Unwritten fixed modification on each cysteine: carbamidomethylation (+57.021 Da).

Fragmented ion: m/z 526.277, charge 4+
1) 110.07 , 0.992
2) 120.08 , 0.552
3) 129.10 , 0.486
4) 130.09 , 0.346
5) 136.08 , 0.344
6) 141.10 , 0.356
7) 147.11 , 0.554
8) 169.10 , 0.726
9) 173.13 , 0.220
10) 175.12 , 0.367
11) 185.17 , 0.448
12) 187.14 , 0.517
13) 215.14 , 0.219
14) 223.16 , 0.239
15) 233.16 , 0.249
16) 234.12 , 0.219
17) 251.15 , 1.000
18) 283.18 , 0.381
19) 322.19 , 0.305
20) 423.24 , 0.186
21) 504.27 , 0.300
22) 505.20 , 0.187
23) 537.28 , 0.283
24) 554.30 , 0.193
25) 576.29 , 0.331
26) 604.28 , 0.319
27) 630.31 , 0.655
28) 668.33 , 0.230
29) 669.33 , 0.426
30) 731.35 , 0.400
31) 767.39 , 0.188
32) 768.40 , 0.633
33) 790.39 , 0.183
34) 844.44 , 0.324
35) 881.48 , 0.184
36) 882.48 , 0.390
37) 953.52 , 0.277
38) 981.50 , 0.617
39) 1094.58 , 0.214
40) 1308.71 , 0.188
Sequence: LHATNQETILHLTPEQEK (confidence 99%)
Modifications: none
Formula: C91H148N26O31
Calculated monoisotopic mass: 2101.0804 Da
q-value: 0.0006
Peak assignments: 110.07 -> imm. H, 129.10 -> y1-H2O, 130.09 -> y1-NH3, 147.11 -> y1, 187.14 -> internal TI-CO, 215.14 -> internal TI, 223.16 -> a2, 251.15 -> b2, 322.19 -> b3, 423.24 -> b4, 537.28 -> b5, 630.31 -> y5, 731.35 -> y6, 844.44 -> y7, 981.50 -> y8, 1094.58 -> y9, 1308.71 -> y11

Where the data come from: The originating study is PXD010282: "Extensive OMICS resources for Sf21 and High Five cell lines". Organisms in this study: Spodoptera frugiperda and Trichoplusia ni. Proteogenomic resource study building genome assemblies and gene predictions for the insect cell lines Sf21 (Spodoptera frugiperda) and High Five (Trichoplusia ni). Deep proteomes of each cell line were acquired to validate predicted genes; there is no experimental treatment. Experimental condition: strain: Sf21; material: cells; extract: tryptic peptides, high pH reversed-phase prefractionated; method: MaxQuant Andromeda peak list, HCD FTMS. The proteins had been digested by trypsin. Multiply charged fragments may be listed at their singly charged m/z, since the data were charge-deconvoluted.